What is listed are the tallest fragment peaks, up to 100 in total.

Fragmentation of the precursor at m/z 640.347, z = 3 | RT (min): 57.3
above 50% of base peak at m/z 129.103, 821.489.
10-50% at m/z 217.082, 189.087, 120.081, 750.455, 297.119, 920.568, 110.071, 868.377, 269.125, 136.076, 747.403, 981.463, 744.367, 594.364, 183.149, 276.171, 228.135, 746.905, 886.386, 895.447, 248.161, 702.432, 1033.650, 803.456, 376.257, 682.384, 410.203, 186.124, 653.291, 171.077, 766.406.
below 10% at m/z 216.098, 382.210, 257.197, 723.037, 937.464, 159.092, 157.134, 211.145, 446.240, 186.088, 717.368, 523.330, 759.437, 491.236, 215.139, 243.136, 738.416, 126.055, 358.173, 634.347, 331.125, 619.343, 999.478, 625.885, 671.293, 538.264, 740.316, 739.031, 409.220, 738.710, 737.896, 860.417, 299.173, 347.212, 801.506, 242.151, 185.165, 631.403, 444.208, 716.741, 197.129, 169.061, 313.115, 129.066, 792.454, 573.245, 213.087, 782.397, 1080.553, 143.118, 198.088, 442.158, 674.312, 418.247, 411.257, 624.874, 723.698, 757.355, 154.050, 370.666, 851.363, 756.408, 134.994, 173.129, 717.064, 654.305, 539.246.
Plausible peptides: {"QGGALEDSQLVAGVAFKKT": "99%"}
Modified residues: none | Formula: C84H139N23O28 | Cleavages seen: 14 of 18 | Protein match: T-complex protein 1 subunit eta (CCT7, Q99832) | Protein positions: 201-219 | Organism: Homo sapiens | Observed mass: 1918.019 Da | Stretches of unproven order: Q1-G2, G3-A4, S8-Q9, K18-T19
Annotated peaks: 120.081 [imm(F)]; 169.061 [b2-NH3]; 186.088 [b2]; 228.135 [internal-VAG]; 242.151 [internal-GAL]; 248.161 [y2]; 297.119 [b4-NH3]; 299.173 [internal-GGAL]; 313.115 [internal-DSQ-H2O]; 331.125 [internal-DSQ]; 347.212 [y6^2]; 376.257 [y3]; 409.220 [b5-H2O]; 410.203 [b5-NH3]; 444.208 [internal-DSQL]; 523.330 [y4]; 538.264 [b6-H2O]; 539.246 [b6-NH3]; 594.364 [y5]; 624.874 [y12^2]; 634.347 [p-H2O^3]; 653.291 [b7-H2O]; 671.293 [b7]; 682.384 [y13^2]; 737.896 [y14-H2O^2]; 740.316 [b8-H2O]; 746.905 [y14^2]; 747.403 [y14^2 M+1]; 750.455 [y7]; 803.456 [y15^2]; 821.489 [y8]; 868.377 [b9-H2O]; 886.386 [b9]; 920.568 [y9]; 981.463 [b10-H2O]; 999.478 [b10]; 1033.650 [y10]; 1080.553 [b11-H2O]

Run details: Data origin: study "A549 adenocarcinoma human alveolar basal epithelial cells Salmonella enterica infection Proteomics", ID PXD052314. Species in the dataset: Escherichia coli and Homo sapiens. Recorded for this sample: strain: A549; material: cells. No protease was used to prepare these peptides. The spectra come from Orbitrap Exploris 480, and fragmentation was by HCD.